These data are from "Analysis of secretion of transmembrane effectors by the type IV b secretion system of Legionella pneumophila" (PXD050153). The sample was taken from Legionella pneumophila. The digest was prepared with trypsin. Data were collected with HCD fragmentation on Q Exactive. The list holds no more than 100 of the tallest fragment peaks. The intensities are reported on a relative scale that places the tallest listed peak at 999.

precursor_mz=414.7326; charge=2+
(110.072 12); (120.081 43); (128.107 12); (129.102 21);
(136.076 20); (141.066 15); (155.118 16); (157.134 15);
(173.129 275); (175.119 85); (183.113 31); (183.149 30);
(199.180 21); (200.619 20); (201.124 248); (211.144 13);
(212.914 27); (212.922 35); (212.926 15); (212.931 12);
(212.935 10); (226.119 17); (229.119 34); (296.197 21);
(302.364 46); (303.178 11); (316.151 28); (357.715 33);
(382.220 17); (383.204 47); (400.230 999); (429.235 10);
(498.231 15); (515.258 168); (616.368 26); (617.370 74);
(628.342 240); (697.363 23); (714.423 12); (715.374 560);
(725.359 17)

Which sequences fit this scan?
ISIDPQR
Estimated confidence: confident, 99%

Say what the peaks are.
173.129 -> a2, 175.119 -> y1, 183.113 -> b2-H2O, 201.124 -> b2, 226.119 -> internal-PQ, 229.119 -> internal-ID, 296.197 -> b3-H2O, 303.178 -> y2, 316.151 -> internal-SID, 382.220 -> y3-H2O, 383.204 -> y3-NH3, 400.230 -> y3, 429.235 -> b4, 498.231 -> y4-NH3, 515.258 -> y4, 628.342 -> y5, 697.363 -> y6-H2O, 715.374 -> y6